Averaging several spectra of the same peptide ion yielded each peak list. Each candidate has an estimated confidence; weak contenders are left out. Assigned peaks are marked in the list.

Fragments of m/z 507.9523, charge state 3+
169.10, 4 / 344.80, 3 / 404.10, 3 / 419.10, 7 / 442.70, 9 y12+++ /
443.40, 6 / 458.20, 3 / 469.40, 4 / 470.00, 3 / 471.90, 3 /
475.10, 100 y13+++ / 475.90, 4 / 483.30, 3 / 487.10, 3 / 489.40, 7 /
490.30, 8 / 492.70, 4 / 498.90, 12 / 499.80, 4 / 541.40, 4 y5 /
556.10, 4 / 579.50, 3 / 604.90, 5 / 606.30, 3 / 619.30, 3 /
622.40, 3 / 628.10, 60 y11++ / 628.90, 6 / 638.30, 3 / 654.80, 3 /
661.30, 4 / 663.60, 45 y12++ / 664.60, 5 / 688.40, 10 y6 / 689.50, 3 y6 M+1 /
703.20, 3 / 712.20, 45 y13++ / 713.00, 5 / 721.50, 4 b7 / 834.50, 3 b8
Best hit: VPAPLENIFHIGSK [99%]
Modifications: none
Share of listed intensity explained: 69%
Source protein: Probable vacuolar protein sorting-associated protein 16 homolog (vps16, Q9UT38)
Position in protein: 332-345
Taxon: Schizosaccharomyces pombe
Residues the ladder does not order: P4-N7, H10-K14

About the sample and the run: The sample originates from Schizosaccharomyces pombe. Fragmentation: CID. Expect fragment mass errors of up to 0.5 m/z.